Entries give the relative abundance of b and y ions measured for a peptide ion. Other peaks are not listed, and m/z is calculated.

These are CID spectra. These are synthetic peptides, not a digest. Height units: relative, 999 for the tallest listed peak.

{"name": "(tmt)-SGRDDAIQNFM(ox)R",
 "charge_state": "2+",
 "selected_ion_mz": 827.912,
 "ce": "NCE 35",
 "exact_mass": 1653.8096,
 "ions": [[530.325, 100, "b3"], [645.352, 500, "b4"], [760.379, 999, "b5"], [831.416, 599, "b6"], [895.445, 400, "y7"], [1010.472, 300, "y8"]]}

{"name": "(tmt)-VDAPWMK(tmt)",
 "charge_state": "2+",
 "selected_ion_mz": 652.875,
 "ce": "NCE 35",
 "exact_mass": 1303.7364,
 "ions": [[329.239, 120, "b1"], [376.276, 160, "y1"], [444.266, 999, "b2"], [488.760, 10, "y6^2"], [507.316, 120, "y2"], [515.303, 350, "b3"], [612.355, 30, "b4"], [693.396, 70, "y3"], [790.448, 559, "y4"], [798.435, 70, "b5"], [861.485, 779, "y5"], [929.475, 100, "b6"], [976.512, 260, "y6"]]}

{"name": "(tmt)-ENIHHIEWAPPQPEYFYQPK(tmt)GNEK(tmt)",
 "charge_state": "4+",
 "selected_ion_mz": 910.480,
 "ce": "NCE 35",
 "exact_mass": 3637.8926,
 "ions": [[345.218, 10, "y5^3"], [376.276, 40, "y1"], [430.732, 50, "b5^2"], [473.256, 40, "b2"], [474.610, 10, "y8^3"], [487.274, 70, "b6^2"], [505.318, 20, "y2"], [551.796, 150, "b7^2"], [561.293, 10, "b12^3"], [565.850, 20, "y6^2"], [586.340, 40, "b3"], [593.644, 20, "b13^3"], [619.361, 20, "y3"], [629.880, 30, "y7^2"], [636.658, 20, "b14^3"], [644.835, 110, "b8^2"], [653.352, 10, "y12^3"], [676.383, 40, "y4"], [680.354, 549, "b9^2"], [691.013, 20, "b15^3"], [696.039, 20, "y13^3"], [711.411, 20, "y8^2"], [723.399, 80, "b4"], [728.880, 30, "b10^2"], [760.740, 929, "y15^3"], [784.945, 30, "y9^2"], [794.390, 10, "b17^3"], [837.076, 80, "b18^3"], [841.436, 60, "b12^2"], [846.446, 150, "y17^3"], [860.458, 130, "b5"], [866.477, 60, "y10^2"], [869.427, 50, "b19^3"], [889.962, 420, "b13^2"], [927.155, 20, "y19^3"], [930.998, 20, "y11^2"], [954.484, 20, "b14^2"], [972.841, 70, "y20^3"], [973.542, 50, "b6"], [979.525, 140, "y12^2"], [988.513, 20, "b20^3"], [1007.520, 20, "b21^3"], [1018.527, 20, "y21^3"], [1036.015, 20, "b15^2"], [1043.554, 30, "y13^2"], [1056.222, 10, "y22^3"], [1092.080, 100, "y14^2"], [1094.236, 30, "y23^3"], [1102.584, 30, "b7"], [1130.693, 80, "y6"], [1140.607, 999, "y15^2"], [1176.125, 110, "y16^2"], [1191.081, 20, "b17^2"], [1255.111, 60, "b18^2"], [1258.752, 10, "y7"], [1269.165, 40, "y17^2"], [1288.664, 30, "b8"], [1333.686, 70, "y18^2"], [1359.701, 180, "b9"], [1390.228, 30, "y19^2"], [1958.042, 10, "y12"]]}

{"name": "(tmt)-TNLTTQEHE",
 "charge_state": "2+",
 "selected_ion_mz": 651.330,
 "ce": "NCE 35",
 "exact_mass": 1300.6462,
 "ions": [[285.119, 261, "y2"], [414.162, 109, "y3"], [429.204, 87, "y7^2"], [445.261, 65, "b2"], [486.225, 152, "y8^2"], [558.345, 500, "b3"], [577.804, 999, "b8^2"], [643.268, 282, "y5"], [659.393, 195, "b4"], [744.316, 87, "y6"], [760.440, 195, "b5"], [888.499, 304, "b6"], [971.443, 22, "y8"], [1017.541, 803, "b7"]]}

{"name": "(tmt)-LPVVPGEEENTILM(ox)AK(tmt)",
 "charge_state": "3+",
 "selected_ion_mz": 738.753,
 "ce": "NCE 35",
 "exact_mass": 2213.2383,
 "ions": [[297.678, 10, "y3^2"], [343.254, 90, "b1"], [354.220, 70, "y4^2"], [376.276, 519, "y1"], [410.762, 20, "y5^2"], [440.307, 10, "b2"], [447.313, 350, "y2"], [461.286, 30, "y6^2"], [518.307, 50, "y7^2"], [539.375, 200, "b3"], [582.828, 30, "y8^2"], [594.348, 310, "y3"], [638.444, 500, "b4"], [647.350, 30, "y9^2"], [707.432, 999, "y4"], [711.871, 220, "y10^2"], [788.908, 140, "y12^2"], [792.518, 30, "b6"], [820.516, 120, "y5"], [838.442, 40, "y13^2"], [887.977, 20, "y14^2"], [921.561, 110, "b7"], [936.503, 60, "y15^2"], [1035.607, 30, "y7"], [1050.603, 40, "b8"], [1179.646, 40, "b9"], [1293.692, 30, "y9"], [1394.736, 30, "b11"], [1507.821, 60, "b12"]]}